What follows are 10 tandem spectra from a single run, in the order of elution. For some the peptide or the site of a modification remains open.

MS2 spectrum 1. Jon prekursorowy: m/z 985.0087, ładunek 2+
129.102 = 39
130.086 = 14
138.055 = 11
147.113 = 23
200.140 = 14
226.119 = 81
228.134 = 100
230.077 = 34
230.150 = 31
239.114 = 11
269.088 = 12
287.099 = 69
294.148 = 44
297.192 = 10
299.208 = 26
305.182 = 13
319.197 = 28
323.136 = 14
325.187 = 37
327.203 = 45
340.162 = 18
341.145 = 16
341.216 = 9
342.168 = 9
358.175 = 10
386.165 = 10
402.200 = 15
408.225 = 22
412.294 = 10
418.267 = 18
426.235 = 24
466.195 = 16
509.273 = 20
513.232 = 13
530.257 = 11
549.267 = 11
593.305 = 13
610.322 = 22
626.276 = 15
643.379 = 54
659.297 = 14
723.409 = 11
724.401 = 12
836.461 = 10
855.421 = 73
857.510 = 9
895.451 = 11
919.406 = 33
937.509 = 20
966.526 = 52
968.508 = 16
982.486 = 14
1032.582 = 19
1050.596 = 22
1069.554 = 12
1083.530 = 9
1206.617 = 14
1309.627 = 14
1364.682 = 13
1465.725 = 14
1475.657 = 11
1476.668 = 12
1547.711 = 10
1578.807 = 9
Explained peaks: b(3) (228.134), y(8)-CH4SO (855.421), b(4) (327.203), y(2) (294.148), y(1)-H2O (129.102), y(2)-CH4SO (230.150), a(4) (299.208), y(1) (147.113), b(11) (1050.596), b(10) (937.509), b(11)-H2O (1032.582), THT internal (340.162), y(4) (466.195), y(9)-CH4SO (968.508), PVEQGN[+0.9840] internal (626.276), y(4)-CH4SO (402.200), y(11)-CH4SO (1206.617), y(14)-CH4SO (1465.725), y(6)-CH4SO (659.297), a(3) (200.140), y(1)-NH3 (130.086), y(13)-CH4SO (1364.682), y(10)-CH4SO (1069.554), y(5)-CH4SO (530.257), b(9) (836.461), y(15)-CH4SO (1578.807)
Shortlist:
1. GGIVLTGTHTLPVEQGN[+0.9840]M[+15.9949]K: 90%
Elemental formula: C84H141N23O29S
Explained intensity: 45%

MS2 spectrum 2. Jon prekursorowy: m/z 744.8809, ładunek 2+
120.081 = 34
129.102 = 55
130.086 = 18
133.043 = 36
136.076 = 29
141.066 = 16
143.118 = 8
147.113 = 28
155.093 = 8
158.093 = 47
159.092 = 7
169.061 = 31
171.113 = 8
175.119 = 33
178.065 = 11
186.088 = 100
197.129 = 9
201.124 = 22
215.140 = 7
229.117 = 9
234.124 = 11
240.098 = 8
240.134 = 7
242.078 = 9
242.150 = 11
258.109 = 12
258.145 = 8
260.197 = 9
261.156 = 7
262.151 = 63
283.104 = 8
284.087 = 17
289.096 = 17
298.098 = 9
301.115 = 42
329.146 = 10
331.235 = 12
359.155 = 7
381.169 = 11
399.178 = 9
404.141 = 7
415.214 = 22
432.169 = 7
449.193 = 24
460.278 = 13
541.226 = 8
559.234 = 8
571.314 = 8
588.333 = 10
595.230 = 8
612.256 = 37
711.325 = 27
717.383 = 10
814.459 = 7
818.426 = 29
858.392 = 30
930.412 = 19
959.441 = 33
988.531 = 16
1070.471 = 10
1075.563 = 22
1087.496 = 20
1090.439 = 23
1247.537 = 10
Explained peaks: b(2) (186.088), y(1)-H2O (129.102), a(2) (158.093), b(3) (301.115), b(2)-NH3 (169.061), y(7) (818.426), y(1) (147.113), y(10) (1075.563), y(1)-NH3 (130.086), b(3)-NH3 (284.087), y(9) (988.531), y(4) (460.278), y(3) (331.235), y(5) (588.333), QEA internal (329.146), y(6) (717.383), y(2) (260.197), b(3)-H2O (283.104), y(5)-NH3 (571.314), b(6)-NH3 (541.226), LSG internal (258.145), TEQ internal (359.155), LSG-H2O internal (240.134)
Shortlist:
1. NADLSGITEQEALK: 99%
Elemental formula: C62H105N17O25
Explained intensity: 42%

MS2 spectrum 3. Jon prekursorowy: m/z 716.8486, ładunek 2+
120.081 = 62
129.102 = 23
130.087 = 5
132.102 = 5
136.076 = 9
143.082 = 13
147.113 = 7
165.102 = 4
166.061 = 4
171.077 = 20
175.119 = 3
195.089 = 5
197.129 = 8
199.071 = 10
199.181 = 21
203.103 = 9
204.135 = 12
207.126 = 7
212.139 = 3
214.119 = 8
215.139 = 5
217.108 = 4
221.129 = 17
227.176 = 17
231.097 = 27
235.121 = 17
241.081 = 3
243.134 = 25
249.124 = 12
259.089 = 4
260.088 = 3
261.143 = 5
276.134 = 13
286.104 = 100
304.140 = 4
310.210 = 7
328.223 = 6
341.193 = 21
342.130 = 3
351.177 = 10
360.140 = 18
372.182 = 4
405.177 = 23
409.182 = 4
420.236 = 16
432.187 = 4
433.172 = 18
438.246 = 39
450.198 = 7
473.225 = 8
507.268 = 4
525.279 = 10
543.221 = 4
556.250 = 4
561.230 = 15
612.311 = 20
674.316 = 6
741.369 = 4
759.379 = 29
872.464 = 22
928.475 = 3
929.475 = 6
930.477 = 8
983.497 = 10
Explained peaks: b(3) (286.104), imm F (120.081), y(4) (438.246), y(7) (759.379), y(1)-H2O (129.102), a(4) (405.177), y(8) (872.464), y(3) (341.193), b(2) (171.077), y(6) (612.311), b(4) (433.172), PH internal (235.121), y(4)-H2O (420.236), b(5) (561.230), a(2) (143.082), FQ internal (276.134), y(2) (204.135), y(5) (525.279), y(9)-NH3 (983.497), PH-CO internal (207.126), y(1) (147.113), b(6) (674.316), y(1)-NH3 (130.087), HG internal (195.089), b(5)-H2O (543.221), y(7)-H2O (741.369), SSPH internal (409.182), y(5)-H2O (507.268)
Shortlist:
1. [+26.0157]-SGDFQLFSSPHGK: 90%
Explained intensity: 64%

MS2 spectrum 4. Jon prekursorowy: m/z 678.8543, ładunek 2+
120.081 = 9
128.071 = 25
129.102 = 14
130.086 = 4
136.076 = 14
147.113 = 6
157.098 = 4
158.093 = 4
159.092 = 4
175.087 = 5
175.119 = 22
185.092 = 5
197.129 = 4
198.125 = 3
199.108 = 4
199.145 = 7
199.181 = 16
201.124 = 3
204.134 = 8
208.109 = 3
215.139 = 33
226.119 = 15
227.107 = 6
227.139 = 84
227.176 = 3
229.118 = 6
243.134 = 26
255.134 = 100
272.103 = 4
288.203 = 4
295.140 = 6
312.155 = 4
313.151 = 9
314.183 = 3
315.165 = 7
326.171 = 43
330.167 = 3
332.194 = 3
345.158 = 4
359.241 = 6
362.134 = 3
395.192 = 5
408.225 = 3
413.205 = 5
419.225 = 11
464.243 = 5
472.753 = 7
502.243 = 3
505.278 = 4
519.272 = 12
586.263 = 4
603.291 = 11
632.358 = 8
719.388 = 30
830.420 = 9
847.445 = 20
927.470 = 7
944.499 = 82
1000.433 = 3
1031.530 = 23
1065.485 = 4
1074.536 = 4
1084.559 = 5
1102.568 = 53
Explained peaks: b(2) (255.134), a(2) (227.139), y(8) (944.499), y(10) (1102.568), b(3) (326.171), y(6) (719.388), y(9) (1031.530), y(1) (175.119), y(7) (847.445), PQ internal (226.119), y(4) (519.272), SPQ internal (313.151), y(7)-NH3 (830.420), y(5) (632.358), y(8)++ (472.753), y(8)-NH3 (927.470), y(3) (359.241), SPQ-H2O internal (295.140), b(4) (413.205), SP internal (185.092), y(10)-H2O (1084.559), b(4)-H2O (395.192), y(8)-NH3++ (464.243), PQSLC[+57.0215] internal (586.263), SP-CO internal (157.098), LC[+57.0215]A internal (345.158), y(2) (288.203), y(1)-NH3 (158.093), PQ-CO internal (198.125), SL internal (201.124), y(4)-NH3 (502.243)
Shortlist:
1. [+26.0157]-VEASPQSLC[+57.0215]ALR: 80%
2. something unlisted: 20%

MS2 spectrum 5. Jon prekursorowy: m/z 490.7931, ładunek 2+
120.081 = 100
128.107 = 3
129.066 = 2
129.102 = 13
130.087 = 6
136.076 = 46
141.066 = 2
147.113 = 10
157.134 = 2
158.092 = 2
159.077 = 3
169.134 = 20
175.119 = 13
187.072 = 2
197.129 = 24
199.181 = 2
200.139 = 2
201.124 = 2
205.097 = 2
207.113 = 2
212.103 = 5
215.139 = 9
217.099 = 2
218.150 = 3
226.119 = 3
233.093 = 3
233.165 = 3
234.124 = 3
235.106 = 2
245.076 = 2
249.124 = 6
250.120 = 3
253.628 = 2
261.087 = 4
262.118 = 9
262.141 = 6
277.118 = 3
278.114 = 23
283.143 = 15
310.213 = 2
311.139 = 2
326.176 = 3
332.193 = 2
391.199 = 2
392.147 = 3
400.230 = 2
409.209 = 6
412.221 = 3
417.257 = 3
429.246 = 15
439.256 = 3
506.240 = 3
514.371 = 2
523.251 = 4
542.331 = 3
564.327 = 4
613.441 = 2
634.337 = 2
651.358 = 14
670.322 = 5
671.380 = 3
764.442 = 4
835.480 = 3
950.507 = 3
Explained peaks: b(2) (197.129), a(2) (169.134), y(4) (429.246), y(1)-H2O (129.102), y(1) (147.113), y(1)-NH3 (130.087), y(5) (542.331), y(4)-NH3 (412.221), b(4) (439.256), y(3) (332.193), b(3) (310.213)
Shortlist:
1. [+26.0157]-VALELPANK: 80%
2. [+26.0157]-VALELPNAK: 5%
3. something unlisted: 15%
These differ by one swap of neighbours.

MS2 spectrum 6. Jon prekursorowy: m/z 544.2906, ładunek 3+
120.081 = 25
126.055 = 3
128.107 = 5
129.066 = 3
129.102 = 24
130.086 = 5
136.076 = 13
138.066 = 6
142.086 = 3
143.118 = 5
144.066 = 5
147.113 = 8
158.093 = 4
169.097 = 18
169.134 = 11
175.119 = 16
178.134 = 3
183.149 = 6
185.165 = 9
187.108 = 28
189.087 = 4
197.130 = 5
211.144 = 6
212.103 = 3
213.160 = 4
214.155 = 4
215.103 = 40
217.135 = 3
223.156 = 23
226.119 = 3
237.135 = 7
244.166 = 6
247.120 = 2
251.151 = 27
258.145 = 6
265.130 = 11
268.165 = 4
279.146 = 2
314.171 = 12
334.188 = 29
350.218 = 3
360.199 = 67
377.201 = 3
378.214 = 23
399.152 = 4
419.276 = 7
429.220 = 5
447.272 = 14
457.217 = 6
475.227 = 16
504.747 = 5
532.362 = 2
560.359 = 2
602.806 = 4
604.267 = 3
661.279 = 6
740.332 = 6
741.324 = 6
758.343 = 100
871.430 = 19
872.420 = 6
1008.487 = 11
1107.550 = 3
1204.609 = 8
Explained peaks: y(7) (758.343), y(3) (360.199), b(2) (215.103), PVH internal (334.188), a(2) (187.108), HL internal (251.151), HL-CO internal (223.156), y(8) (871.430), y(1) (175.119), y(4) (475.227), LPVH internal (447.272), b(3) (314.171), PV-CO internal (169.134), y(9) (1008.487), VL-CO internal (185.165), y(11) (1204.609), VH internal (237.135), y(7)-H2O (740.332), y(4)-H2O (457.217), LP internal (211.144), LP-CO internal (183.149), y(7)-NH3 (741.324), PV internal (197.130), y(9)++ (504.747), y(11)++ (602.806), VL internal (213.160), y(1)-NH3 (158.093), PGEN[+0.9840] internal (399.152), LPG internal (268.165), y(10) (1107.550), VHL internal (350.218), y(5) (604.267)
Shortlist:
1. VDVLPVHLPGEN[+0.9840]GQR: 99%
Elemental formula: C71H115N21O23
Explained intensity: 70%

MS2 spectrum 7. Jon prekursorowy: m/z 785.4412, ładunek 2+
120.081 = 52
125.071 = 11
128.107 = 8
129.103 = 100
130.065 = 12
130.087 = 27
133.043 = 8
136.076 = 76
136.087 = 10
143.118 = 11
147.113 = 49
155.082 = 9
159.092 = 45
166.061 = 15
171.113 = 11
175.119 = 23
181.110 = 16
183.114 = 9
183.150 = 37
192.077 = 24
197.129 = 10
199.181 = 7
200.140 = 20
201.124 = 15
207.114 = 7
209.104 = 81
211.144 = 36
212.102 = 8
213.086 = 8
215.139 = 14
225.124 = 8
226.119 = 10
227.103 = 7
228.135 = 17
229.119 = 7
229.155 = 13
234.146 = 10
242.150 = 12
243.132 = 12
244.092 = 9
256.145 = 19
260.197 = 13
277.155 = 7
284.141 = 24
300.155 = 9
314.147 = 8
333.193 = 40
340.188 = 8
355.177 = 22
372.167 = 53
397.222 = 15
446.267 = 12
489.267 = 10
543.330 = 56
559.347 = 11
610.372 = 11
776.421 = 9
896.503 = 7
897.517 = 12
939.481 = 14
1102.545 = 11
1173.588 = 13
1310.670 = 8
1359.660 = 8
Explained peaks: y(1)-H2O (129.103), b(2) (209.104), imm Y (136.076), b(3) (372.167), y(1) (147.113), y(1)-NH3 (130.087), a(2) (181.110), y(2) (260.197), y(4) (446.267), y(5) (559.347), LN[+0.9840]A internal (300.155), b(12) (1310.670)
Shortlist:
1. AHYILN[+0.9840]AQVLGELK: 35%
2. AHYILNAQ[+0.9840]VLGELK: 15%
3. AHYILNAQVLGELK picked at isotope +1: 10%
4. something unlisted: 40%
The 1 Da shift has two readings: isotope or deamidation.

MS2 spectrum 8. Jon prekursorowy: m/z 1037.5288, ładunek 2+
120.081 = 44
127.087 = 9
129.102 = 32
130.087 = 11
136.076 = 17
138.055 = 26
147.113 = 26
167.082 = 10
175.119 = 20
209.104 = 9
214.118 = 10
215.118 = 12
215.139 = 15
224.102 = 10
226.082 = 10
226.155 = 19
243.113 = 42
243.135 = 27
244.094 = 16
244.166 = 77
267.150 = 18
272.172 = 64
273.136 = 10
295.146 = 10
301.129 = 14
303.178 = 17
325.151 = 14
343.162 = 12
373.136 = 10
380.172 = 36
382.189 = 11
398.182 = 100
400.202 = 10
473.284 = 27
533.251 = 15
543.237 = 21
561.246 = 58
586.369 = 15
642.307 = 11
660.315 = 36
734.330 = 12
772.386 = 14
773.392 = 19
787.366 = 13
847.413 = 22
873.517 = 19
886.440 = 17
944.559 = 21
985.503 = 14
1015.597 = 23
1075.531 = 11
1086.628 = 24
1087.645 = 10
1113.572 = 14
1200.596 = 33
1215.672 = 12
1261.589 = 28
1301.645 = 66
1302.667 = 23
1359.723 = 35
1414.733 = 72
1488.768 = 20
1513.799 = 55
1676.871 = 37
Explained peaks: b(3) (398.182), y(13) (1414.733), y(12) (1301.645), y(2) (272.172), b(4) (561.246), y(14) (1513.799), imm F (120.081), b(2)-H2O (243.113), y(15) (1676.871), b(3)-H2O (380.172), b(5) (660.315), y(11) (1200.596), b(4)-H2O (543.237), y(1) (175.119), b(6) (773.392), y(8) (886.440), imm Y (136.076), NE internal (244.094), IT internal (215.139), a(4) (533.251), y(10) (1113.572), HY internal (301.129), y(9) (985.503), y(7) (787.366), b(5)-H2O (642.307), VN internal (214.118), HY-CO internal (273.136), NE-H2O internal (226.082), AH internal (209.104)
Shortlist:
1. [+42.0106]-FAHYVITSQVVNSANEPR: 70%
2. something unlisted: 30%

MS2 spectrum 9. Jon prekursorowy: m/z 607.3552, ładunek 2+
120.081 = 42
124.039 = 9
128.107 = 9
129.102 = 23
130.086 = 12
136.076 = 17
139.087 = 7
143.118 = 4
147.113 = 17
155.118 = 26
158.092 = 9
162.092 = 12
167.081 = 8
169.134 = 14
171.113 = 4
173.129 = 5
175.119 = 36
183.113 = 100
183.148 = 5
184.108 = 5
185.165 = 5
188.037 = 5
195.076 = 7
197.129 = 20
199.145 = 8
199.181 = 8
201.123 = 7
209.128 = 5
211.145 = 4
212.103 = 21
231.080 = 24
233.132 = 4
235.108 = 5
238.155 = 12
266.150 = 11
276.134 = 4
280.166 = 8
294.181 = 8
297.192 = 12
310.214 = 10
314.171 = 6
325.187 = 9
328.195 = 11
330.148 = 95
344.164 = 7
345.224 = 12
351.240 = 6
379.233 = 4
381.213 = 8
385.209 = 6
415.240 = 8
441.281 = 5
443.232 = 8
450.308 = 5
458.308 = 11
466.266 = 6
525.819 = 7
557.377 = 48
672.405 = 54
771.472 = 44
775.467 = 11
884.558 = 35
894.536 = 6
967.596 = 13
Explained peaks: b(2) (183.113), b(3) (330.148), y(6) (672.405), y(5) (557.377), y(7) (771.472), y(1) (175.119), y(8) (884.558), a(2) (155.118), y(9)-CH4SO (967.596), y(3) (345.224), b(3)-CH4SO (266.150), y(4) (458.308), y(3)-NH3 (328.195), y(1)-NH3 (158.092), b(4) (443.232), a(4) (415.240), DVLG internal (385.209), VDV internal (314.171), y(4)-NH3 (441.281), LG internal (171.113), LG-CO internal (143.118), b(4)-CH4SO (379.233)
Shortlist:
1. [+26.0157]-VGM[+15.9949]LVDVLGLR: 90%
Explained intensity: 56%

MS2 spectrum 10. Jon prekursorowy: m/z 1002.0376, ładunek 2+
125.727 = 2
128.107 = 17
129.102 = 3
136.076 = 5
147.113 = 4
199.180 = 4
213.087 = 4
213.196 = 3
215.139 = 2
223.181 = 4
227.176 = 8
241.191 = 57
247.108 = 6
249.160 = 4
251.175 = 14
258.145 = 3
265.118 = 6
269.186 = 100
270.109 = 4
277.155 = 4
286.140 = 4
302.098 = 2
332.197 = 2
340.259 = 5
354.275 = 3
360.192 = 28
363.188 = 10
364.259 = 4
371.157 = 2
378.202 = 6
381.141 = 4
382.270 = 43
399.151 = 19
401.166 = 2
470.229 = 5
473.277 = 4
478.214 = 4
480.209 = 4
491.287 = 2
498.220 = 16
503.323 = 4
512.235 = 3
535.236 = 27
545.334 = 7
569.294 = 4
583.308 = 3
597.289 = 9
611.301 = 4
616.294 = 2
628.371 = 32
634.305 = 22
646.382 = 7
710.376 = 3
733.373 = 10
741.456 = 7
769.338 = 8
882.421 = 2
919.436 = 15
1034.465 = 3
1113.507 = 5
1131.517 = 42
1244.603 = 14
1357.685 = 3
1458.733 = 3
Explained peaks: b(2) (269.186), a(2) (241.191), b(3) (382.270), y(11) (1131.517), b(5)-H2O (628.371), IYT-H2O internal (360.192), y(5) (535.236), y(6) (634.305), PDGE internal (399.151), a(1) (128.107), PDGEV internal (498.220), y(9) (919.436), y(12) (1244.603), b(2)-H2O (251.175), y(3) (363.188), y(7) (733.373), PDGEVV internal (597.289), LI internal (227.176), b(6)-H2O (741.456), b(5) (646.382), b(4) (545.334), IYT internal (378.202), YT internal (265.118), YT-H2O internal (247.108), imm Y (136.076), y(11)-H2O (1113.507), y(1) (147.113), PDG internal (270.109), IY internal (277.155), y(4) (478.214), b(3)-H2O (364.259), GEV internal (286.140), PD internal (213.087), IY-CO internal (249.160), LI-CO internal (199.180), y(1)-H2O (129.102), y(10) (1034.465), y(14) (1458.733), y(13) (1357.685), a(3) (354.275), y(2)-H2O (258.145), DGEV internal (401.166), TI internal (215.139), y(6)-H2O (616.294), DGE internal (302.098), LIYT internal (491.287)
Shortlist:
1. [+42.0106]-LLIYTILPDGEVVGDSEK: 90%
Elemental formula: C91H147N19O31
Explained intensity: 90%

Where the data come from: Protein cleavage by trypsin. MS/MS on Q Exactive, fragmentation by HCD.